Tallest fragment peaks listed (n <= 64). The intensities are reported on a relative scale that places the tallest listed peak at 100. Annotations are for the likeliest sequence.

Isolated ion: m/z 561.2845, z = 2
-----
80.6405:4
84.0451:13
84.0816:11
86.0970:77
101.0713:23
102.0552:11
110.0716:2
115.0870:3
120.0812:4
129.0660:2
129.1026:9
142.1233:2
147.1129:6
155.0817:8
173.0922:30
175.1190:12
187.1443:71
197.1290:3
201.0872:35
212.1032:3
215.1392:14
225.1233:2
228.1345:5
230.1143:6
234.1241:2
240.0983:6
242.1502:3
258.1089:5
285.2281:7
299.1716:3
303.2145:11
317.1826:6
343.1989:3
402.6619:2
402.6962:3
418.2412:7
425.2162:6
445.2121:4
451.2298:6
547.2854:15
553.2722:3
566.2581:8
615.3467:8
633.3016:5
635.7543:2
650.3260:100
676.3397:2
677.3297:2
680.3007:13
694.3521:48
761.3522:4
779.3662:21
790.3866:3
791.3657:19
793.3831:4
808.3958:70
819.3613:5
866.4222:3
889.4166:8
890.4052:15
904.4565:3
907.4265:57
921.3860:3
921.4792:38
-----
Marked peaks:
84.0451,imm(E-H2O)
86.0970,imm(L/I)
101.0713,imm(Q)
102.0552,imm(E)
175.1190,y1
187.1443,a2
197.1290,b2-H2O
215.1392,b2
230.1143,QE-CO internal
240.0983,QE-H2O internal
242.1502,IQ internal
258.1089,QE internal
343.1989,b3
425.2162,y3
445.2121,y7-H2O++
553.2722,y4
633.3016,y5-NH3
650.3260,y5
761.3522,y6-H2O
779.3662,y6
889.4166,y7-H2O
890.4052,y7-NH3
907.4265,y7
What it could be:
1) TIQEPQSYR (99%)
Formula: C48H76N14O17
Calculated mass: 1120.5513 Da
Explained intensity: 53%
Cleavages seen: 6 of 8

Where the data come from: In terms of species, the sample is from Schistosoma mansoni. Recorded for this sample: material: esophageal fragment; time: adult, 45 days after mouse infection. Digested with trypsin.